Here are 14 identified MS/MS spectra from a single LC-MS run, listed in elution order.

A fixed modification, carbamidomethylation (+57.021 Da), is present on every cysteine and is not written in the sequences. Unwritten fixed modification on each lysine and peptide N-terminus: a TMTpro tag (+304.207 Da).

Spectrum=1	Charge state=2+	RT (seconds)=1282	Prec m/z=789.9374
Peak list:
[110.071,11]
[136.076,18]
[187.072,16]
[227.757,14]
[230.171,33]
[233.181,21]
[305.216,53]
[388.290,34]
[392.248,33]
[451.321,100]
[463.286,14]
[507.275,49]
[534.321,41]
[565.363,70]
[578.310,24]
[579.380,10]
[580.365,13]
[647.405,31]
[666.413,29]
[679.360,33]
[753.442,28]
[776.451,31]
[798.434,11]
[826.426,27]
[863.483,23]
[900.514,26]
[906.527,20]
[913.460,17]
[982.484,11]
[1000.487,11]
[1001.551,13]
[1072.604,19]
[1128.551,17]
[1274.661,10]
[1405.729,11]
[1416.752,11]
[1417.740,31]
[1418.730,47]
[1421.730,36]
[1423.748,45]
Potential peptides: {"SDATFSSQK": "99%"}
PTMs: only the fixed ones | Formula: C56[13C]14H113N13[15N]4O23 | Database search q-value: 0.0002 | Protein's organism: Homo sapiens
Fragment annotation: 451.321: y1, 579.380: y2, 666.413: y3, 753.442: y4, 900.514: y5, 1001.551: y6, 1072.604: y7, 392.248: b1, 507.275: b2, 578.310: b3, 679.360: b4, 826.426: b5, 913.460: b6, 1000.487: b7, 1128.551: b8, 982.484: b7-H2O, 798.434: a5, 187.072: int DA, 305.216: tag ion

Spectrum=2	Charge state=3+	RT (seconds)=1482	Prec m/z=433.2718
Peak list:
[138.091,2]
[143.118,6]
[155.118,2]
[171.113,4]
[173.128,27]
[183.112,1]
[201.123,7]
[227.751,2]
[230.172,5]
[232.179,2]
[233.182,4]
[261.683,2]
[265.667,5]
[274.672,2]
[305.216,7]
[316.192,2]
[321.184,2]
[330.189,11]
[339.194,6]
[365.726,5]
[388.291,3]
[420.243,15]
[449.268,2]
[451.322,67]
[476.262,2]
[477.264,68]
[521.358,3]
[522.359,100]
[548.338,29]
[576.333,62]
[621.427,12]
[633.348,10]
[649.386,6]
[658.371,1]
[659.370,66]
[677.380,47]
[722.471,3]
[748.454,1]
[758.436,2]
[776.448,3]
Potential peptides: {"DGVTVAK": "99%"}
PTMs: only the fixed ones | Formula: C45[13C]14H102N10[15N]4O17 | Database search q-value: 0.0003 | Protein's organism: Homo sapiens
Fragment annotation: 451.322: y1, 522.359: y2, 261.683: y2²⁺, 621.427: y3, 722.471: y4, 420.243: b1, 477.264: b2, 576.333: b3, 677.380: b4, 776.448: b5, 659.370: b4-H2O, 758.436: b5-H2O, 449.268: a2, 548.338: a3, 649.386: a4, 748.454: a5, 143.118: int VA-CO, 171.113: int VA, 173.128: int VT-CO, 183.112: int VT-H2O, 201.123: int VT, 305.216: tag ion

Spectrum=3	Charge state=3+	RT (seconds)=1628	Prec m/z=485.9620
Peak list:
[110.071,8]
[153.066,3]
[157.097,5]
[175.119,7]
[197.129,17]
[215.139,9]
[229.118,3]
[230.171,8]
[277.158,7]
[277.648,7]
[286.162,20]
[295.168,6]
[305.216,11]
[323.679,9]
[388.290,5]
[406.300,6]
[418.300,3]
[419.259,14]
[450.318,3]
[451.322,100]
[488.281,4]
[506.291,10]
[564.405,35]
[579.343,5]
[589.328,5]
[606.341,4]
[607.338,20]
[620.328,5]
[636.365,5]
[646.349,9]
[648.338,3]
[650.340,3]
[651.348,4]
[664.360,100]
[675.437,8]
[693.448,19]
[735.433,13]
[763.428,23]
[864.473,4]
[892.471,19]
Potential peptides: {"NSTGVEIK": "99%"}
PTMs: only the fixed ones | Formula: C51[13C]14H112N12[15N]4O20 | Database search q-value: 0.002 | Protein's organism: Homo sapiens
Fragment annotation: 451.322: y1, 564.405: y2, 693.448: y3, 419.259: b1, 506.291: b2, 607.338: b3, 664.360: b4, 763.428: b5, 892.471: b6, 675.437: y3-H2O, 488.281: b2-H2O, 589.328: b3-H2O, 646.349: b4-H2O, 579.343: a3, 636.365: a4, 735.433: a5, 864.473: a6, 157.097: int GV, 229.118: int VE, 305.216: tag ion

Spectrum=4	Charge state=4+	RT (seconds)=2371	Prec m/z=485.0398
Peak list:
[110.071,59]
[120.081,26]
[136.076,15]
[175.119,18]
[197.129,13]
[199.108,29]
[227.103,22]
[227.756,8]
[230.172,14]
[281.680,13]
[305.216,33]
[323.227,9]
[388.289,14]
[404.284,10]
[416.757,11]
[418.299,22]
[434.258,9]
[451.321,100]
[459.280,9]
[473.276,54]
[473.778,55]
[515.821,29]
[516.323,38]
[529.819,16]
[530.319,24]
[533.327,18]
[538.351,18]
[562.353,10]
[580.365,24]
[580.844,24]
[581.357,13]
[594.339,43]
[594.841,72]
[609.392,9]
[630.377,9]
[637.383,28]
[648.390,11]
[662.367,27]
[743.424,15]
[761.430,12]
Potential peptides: {"LRQENIELGEK": "99%"}
PTMs: only the fixed ones | Formula: C72[13C]14H147N19[15N]4O26 | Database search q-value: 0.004 | Protein's organism: Homo sapiens
Fragment annotation: 451.321: y1, 580.365: y2, 637.383: y3, 418.299: b1, 473.276: b5²⁺, 529.819: b6²⁺, 594.339: b7²⁺, 562.353: y2-H2O, 281.680: y2-H2O²⁺, 305.216: tag ion, 473.778: b5²⁺ isotope

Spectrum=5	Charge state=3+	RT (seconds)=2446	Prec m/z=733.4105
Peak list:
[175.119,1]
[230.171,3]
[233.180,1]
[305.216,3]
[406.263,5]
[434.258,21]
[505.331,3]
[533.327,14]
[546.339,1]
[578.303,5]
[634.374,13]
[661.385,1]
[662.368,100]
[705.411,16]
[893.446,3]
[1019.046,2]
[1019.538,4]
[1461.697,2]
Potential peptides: {"KGPAEVDTVDAFQGR": "90%"}
PTMs: only the fixed ones | Formula: C84[13C]14H158N22[15N]4O30 | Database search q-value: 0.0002 | Protein's organism: Homo sapiens
Fragment annotation: 175.119: y1, 578.303: y5, 893.446: y8, 1461.697: y14, 546.339: b5²⁺, 305.216: tag ion

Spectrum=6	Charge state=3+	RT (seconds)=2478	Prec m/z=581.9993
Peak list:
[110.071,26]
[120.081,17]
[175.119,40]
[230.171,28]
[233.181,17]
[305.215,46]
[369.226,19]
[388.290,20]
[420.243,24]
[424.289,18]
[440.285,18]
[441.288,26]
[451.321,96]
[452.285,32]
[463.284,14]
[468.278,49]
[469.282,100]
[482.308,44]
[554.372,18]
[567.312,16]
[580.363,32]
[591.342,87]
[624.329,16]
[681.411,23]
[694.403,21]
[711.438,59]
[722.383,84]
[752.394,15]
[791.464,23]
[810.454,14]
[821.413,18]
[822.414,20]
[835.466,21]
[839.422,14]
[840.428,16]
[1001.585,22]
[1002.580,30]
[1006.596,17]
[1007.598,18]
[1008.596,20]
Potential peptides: {"SAQMIVETEK": "99%"}
PTMs: only the fixed ones | Formula: C63[13C]14H132N14[15N]4O24S | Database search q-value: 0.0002 | Protein's organism: Homo sapiens
Fragment annotation: 451.321: y1, 580.363: y2, 681.411: y3, 810.454: y4, 463.284: b2, 591.342: b3, 722.383: b4, 835.466: b5, 305.215: tag ion

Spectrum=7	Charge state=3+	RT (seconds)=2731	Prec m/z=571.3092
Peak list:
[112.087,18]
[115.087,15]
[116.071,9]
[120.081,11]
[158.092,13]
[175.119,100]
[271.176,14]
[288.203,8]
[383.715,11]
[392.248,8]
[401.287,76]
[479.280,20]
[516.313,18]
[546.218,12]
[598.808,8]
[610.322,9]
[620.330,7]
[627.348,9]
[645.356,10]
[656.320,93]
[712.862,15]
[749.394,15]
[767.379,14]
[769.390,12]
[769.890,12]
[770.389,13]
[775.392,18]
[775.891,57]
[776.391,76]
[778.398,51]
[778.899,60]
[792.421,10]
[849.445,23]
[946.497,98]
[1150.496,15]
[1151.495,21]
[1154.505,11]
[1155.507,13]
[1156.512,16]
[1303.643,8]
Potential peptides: {"SSMRPGFEDIIR": "99%"}
PTMs: only the fixed ones | Formula: C68[13C]7H123N19[15N]2O22S | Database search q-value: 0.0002 | Protein's organism: Homo sapiens
Fragment annotation: 175.119: y1, 288.203: y2, 401.287: y3, 516.313: y4, 645.356: y5, 792.421: y6, 849.445: y7, 946.497: y8, 392.248: b1, 479.280: b2, 610.322: b3, 383.715: b4²⁺, 598.808: b8²⁺, 656.320: b9²⁺, 712.862: b10²⁺, 158.092: y1-NH3, 271.176: y2-NH3, 627.348: y5-H2O, 775.392: y6-NH3, 1303.643: y11-NH3, 749.394: b4-NH3, 546.218: int PGFED, 112.087: imm R-NH3, 120.081: imm F

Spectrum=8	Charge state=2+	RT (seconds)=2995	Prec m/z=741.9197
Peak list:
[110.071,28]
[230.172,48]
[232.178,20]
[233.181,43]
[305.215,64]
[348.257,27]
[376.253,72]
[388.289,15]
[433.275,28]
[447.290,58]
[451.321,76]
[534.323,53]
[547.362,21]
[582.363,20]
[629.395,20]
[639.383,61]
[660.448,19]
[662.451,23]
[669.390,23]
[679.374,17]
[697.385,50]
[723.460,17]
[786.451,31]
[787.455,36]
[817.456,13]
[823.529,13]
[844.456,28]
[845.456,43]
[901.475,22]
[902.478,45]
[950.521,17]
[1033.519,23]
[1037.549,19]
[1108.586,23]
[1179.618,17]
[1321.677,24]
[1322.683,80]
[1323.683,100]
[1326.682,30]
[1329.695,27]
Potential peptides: {"AASYFGMK": "99%"}
PTMs: only the fixed ones | Formula: C56[13C]14H109N11[15N]4O17S | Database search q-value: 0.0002 | Protein's organism: Homo sapiens
Fragment annotation: 451.321: y1, 582.363: y2, 639.383: y3, 786.451: y4, 376.253: b1, 447.290: b2, 534.323: b3, 697.385: b4, 844.456: b5, 901.475: b6, 679.374: b4-H2O, 348.257: a1, 669.390: a4, 305.215: tag ion

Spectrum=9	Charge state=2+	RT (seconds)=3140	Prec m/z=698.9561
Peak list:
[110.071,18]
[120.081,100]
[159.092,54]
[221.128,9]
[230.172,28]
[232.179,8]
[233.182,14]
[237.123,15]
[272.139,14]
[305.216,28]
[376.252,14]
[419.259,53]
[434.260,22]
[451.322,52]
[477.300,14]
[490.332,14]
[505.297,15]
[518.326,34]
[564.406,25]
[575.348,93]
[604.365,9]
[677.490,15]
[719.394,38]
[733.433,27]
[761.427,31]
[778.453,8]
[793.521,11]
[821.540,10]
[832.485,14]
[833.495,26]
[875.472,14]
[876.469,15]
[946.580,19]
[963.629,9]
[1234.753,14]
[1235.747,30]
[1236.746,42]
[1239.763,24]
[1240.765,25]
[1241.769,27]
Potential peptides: {"ATVSGLLK": "99%"}
PTMs: only the fixed ones | Formula: C51[13C]14H115N11[15N]4O17 | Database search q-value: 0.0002
Fragment annotation: 451.322: y1, 564.406: y2, 677.490: y3, 821.540: y5, 376.252: b1, 477.300: b2, 305.216: tag ion

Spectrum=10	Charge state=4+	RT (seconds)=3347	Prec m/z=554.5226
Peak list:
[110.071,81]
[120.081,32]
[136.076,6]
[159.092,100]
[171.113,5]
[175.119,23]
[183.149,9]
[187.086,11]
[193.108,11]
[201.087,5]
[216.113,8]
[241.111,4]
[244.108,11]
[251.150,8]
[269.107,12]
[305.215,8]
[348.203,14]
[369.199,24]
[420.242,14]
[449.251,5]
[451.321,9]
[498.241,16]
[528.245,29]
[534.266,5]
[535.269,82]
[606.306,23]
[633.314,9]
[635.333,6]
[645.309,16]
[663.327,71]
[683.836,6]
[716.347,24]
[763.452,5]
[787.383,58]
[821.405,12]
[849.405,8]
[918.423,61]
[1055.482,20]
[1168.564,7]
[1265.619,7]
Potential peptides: {"DDAGWTPLHMAAFEGHR": "99%"}
PTMs: only the fixed ones | Formula: C92[13C]7H144N26[15N]2O28S | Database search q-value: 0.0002 | Protein's organism: Homo sapiens
Fragment annotation: 175.119: y1, 369.199: y3, 498.241: y4, 645.309: y5, 716.347: y6, 787.383: y7, 918.423: y8, 1055.482: y9, 528.245: y9²⁺, 1168.564: y10, 1265.619: y11, 633.314: y11²⁺, 683.836: y12²⁺, 420.242: b1, 535.269: b2, 606.306: b3, 663.327: b4, 849.405: b5, 241.111: y4-NH3²⁺, 635.333: a4, 821.405: a5, 216.113: int GW-CO, 244.108: int GW, 251.150: int LH, 269.107: int HM, 348.203: int PLH, 449.251: int TPLH, 110.071: imm H, 120.081: imm F, 159.092: imm W, 305.215: tag ion

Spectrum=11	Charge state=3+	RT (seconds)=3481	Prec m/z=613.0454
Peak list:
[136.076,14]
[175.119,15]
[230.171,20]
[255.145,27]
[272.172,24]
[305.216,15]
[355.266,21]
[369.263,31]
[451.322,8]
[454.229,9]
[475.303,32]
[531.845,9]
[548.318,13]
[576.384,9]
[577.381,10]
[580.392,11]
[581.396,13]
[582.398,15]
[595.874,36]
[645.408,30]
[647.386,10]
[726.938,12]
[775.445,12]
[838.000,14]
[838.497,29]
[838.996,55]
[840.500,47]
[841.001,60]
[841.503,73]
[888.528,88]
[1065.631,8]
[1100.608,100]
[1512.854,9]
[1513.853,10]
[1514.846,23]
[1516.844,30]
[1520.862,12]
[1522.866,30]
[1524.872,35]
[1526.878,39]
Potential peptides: {"KPDLQVYLPR": "99%"}
PTMs: only the fixed ones | Formula: C73[13C]14H143N17[15N]4O21 | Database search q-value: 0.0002 | Protein's organism: Homo sapiens
Fragment annotation: 175.119: y1, 272.172: y2, 548.318: y4, 647.386: y5, 775.445: y6, 888.528: y7, 1100.608: y9, 369.263: b1²⁺, 475.303: b3²⁺, 531.845: b4²⁺, 595.874: b5²⁺, 645.408: b6²⁺, 726.938: b7²⁺, 255.145: y2-NH3, 454.229: int PDLQ, 136.076: imm Y, 305.216: tag ion

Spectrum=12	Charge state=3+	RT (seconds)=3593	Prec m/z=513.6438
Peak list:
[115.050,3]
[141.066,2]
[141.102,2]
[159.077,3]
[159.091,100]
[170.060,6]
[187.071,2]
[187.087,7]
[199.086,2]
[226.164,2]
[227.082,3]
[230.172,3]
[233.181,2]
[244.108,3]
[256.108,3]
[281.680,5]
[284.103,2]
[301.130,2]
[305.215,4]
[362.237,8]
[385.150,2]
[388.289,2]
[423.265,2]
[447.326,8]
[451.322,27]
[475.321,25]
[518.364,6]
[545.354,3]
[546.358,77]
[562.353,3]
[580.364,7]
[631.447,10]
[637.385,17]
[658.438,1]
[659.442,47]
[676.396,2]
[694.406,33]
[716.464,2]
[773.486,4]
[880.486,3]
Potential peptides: {"GIALWGGEK": "99%"}
PTMs: only the fixed ones | Formula: C59[13C]14H117N13[15N]4O18 | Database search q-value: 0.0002 | Protein's organism: Homo sapiens
Fragment annotation: 451.322: y1, 226.164: y1²⁺, 580.364: y2, 637.385: y3, 694.406: y4, 880.486: y5, 362.237: b1, 475.321: b2, 546.358: b3, 659.442: b4, 562.353: y2-H2O, 281.680: y2-H2O²⁺, 676.396: y4-H2O, 447.326: a2, 518.364: a3, 631.447: a4, 115.050: int GG, 159.077: int GE-CO, 187.071: int GE, 244.108: int WG, 301.130: int WGG, 159.091: imm W, 305.215: tag ion

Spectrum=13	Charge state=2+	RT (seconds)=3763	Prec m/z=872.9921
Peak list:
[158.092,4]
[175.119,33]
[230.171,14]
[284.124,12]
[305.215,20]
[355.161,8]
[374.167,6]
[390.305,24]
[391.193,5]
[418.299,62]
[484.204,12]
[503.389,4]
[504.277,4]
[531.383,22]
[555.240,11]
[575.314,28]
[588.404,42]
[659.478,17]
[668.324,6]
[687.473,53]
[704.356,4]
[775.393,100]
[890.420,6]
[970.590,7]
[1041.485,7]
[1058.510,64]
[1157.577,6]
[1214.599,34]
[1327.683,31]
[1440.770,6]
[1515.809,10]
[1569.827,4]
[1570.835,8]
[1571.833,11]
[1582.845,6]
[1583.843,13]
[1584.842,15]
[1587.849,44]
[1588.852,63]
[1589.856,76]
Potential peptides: {"LIGVPADAEALSER": "99%"}
PTMs: only the fixed ones | Formula: C70[13C]7H130N18[15N]2O25 | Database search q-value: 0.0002 | Protein's organism: Homo sapiens
Fragment annotation: 175.119: y1, 391.193: y3, 504.277: y4, 575.314: y5, 704.356: y6, 775.393: y7, 890.420: y8, 1058.510: y10, 1157.577: y11, 1214.599: y12, 1327.683: y13, 418.299: b1, 531.383: b2, 588.404: b3, 687.473: b4, 970.590: b7, 158.092: y1-NH3, 374.167: y3-NH3, 1041.485: y10-NH3, 390.305: a1, 503.389: a2, 659.478: a4, 284.124: int PAD, 355.161: int PADA, 484.204: int PADAE, 555.240: int PADAEA, 305.215: tag ion

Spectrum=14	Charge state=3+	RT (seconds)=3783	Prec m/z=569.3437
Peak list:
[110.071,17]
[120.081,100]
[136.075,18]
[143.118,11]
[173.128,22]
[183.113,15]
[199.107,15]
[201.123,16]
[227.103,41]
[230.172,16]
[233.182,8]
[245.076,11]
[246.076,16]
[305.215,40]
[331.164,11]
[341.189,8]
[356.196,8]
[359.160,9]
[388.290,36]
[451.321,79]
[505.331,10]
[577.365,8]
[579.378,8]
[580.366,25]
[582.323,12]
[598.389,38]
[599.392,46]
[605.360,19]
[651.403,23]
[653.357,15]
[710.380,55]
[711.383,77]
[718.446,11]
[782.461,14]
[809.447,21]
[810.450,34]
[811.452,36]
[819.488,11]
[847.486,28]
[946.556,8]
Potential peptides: {"GYGAGVVTVFK": "99%"}
PTMs: only the fixed ones | Formula: C68[13C]14H130N14[15N]4O20 | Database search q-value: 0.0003 | Protein's organism: Homo sapiens
Fragment annotation: 451.321: y1, 598.389: y2, 582.323: b3, 653.357: b4, 710.380: b5, 809.447: b6, 120.081: imm F, 136.075: imm Y, 305.215: tag ion

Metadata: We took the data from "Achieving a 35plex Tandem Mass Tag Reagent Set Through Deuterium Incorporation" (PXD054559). The sample analysed here came from Homo sapiens. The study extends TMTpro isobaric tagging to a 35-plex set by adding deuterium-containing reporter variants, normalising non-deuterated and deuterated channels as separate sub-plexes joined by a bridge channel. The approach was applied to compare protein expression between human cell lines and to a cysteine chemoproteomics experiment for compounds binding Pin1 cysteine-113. Sample details: material: cells. Peptides were produced with trypsin as the protease. Ions fragmented via HCD.